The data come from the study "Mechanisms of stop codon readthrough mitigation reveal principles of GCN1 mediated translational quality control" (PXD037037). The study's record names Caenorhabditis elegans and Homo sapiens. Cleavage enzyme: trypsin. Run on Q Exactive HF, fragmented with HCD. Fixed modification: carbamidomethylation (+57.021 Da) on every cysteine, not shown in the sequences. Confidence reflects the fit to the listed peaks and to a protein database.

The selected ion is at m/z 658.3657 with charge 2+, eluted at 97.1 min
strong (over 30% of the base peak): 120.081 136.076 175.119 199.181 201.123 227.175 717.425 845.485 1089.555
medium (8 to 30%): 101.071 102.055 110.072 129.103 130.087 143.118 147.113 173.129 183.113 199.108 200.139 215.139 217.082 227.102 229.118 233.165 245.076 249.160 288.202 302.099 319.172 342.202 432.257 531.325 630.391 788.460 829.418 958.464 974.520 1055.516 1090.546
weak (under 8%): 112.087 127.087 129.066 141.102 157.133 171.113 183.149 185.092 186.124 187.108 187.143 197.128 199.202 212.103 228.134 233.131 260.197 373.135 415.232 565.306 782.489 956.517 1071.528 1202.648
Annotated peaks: 101.071 internal GA-CO; 102.055 E immonium; 112.087 R-NH3 immonium; 129.066 internal GA; 143.118 internal IG-CO; 171.113 internal IG; 175.119 y1+; 187.108 internal SV; 199.181 a2+; 201.123 internal LD-CO; 217.082 internal DE-CO; 227.175 b2+; 229.118 internal LD; 245.076 internal DE; 302.099 internal DEG; 319.172 y3+; 342.202 b3+; 373.135 internal DEGA; 415.232 y4-NH3+; 432.257 y4+; 531.325 y5+; 630.391 y6+; 717.425 y7+; 788.460 y8+; 845.485 y9+; 956.517 y10-H2O+; 974.520 y10+; 1089.555 y11+; 1202.648 y12+
Rank 1: LLDEGASVVIGSR (0.99)
Mods: none
Formula: C56H98N16O20
Monoisotopic mass: 1314.7143 Da
Bond coverage: 11 of 12
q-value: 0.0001
Precursor neutral mass: 1314.717 Da